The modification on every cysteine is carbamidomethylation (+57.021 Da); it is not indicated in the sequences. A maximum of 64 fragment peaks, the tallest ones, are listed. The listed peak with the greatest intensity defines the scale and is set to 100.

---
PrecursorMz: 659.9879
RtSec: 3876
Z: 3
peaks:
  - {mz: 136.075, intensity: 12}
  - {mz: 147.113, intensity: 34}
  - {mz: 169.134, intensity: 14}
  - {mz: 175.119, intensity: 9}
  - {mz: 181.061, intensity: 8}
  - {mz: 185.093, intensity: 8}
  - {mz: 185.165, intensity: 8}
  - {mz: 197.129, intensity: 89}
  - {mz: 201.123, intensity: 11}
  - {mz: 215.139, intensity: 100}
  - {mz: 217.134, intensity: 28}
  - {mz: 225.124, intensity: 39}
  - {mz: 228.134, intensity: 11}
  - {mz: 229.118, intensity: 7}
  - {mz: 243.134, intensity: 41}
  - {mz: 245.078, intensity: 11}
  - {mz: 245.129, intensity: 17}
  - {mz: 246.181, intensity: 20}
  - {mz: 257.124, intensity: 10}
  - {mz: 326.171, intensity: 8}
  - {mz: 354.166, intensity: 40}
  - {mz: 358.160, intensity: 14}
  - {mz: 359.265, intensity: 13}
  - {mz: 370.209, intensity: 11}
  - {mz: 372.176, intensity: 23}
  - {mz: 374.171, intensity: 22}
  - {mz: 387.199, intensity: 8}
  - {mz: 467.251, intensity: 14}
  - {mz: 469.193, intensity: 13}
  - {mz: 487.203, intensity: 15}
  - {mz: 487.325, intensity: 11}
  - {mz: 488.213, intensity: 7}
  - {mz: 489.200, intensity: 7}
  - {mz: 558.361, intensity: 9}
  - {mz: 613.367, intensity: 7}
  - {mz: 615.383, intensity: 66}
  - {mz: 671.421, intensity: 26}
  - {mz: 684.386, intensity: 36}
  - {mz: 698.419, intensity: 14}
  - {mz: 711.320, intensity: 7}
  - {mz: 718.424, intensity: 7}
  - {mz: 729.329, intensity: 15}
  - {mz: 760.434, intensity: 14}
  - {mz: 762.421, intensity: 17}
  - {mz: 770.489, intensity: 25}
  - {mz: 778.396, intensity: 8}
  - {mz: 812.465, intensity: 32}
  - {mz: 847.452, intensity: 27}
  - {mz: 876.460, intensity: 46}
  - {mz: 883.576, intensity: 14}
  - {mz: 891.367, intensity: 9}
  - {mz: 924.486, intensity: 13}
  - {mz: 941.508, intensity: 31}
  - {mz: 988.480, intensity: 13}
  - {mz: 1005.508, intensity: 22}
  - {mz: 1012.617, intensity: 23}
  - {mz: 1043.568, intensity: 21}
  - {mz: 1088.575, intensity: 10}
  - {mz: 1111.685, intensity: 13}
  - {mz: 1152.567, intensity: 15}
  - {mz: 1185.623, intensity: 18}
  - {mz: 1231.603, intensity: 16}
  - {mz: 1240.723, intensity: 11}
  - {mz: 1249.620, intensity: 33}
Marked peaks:
147.113 → y1 +K
246.181 → y2 +V
359.265 → y3 +L
487.325 → y4 +Q
558.361 → y5 +A
615.383 → y6 +G
762.421 → y7 +M[Oxidation]
876.460 → y8 +N
1005.508 → y9 +E
1152.567 → y10 +F
1249.620 → y11 +P
243.134 → b2 +EI
372.176 → b3 +E
729.329 → b6 +LED
698.419 → y7-64
812.465 → y8-64
941.508 → y9-64
988.480 → y9-17
1088.575 → y10-64
1185.623 → y11-64
225.124 → b2-18
354.166 → b3-18
467.251 → b4-18
711.320 → b6-18
215.139 → a2
217.134 → int. PF-28
245.078 → int. ED
245.129 → int. PF
257.124 → int. GAQ
358.160 → int. LED
370.209 → int. GAQL
374.171 → int. PFE
487.203 → int. ELED
488.213 → int. PFEN
489.200 → int. EDPF
Candidates:
- EIELEDPFENM[Oxidation]GAQLVK 99%
Formula: C86H136N20O31S
From protein: Chaperonin GroEL (groL, A0A0B7GQ81)
Residues: 58-74

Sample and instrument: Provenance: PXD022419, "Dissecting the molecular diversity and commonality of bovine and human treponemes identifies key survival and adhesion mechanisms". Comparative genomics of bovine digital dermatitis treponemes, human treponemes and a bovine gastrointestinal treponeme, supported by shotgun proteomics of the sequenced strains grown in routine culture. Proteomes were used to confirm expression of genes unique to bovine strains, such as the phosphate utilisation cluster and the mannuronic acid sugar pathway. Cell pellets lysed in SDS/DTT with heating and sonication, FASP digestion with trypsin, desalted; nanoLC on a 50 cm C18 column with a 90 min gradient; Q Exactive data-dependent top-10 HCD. Conditions of this sample: organism: Treponema phagedenis; material: cell pellet. Digestion was done with trypsin. The peptides were measured on Q Exactive.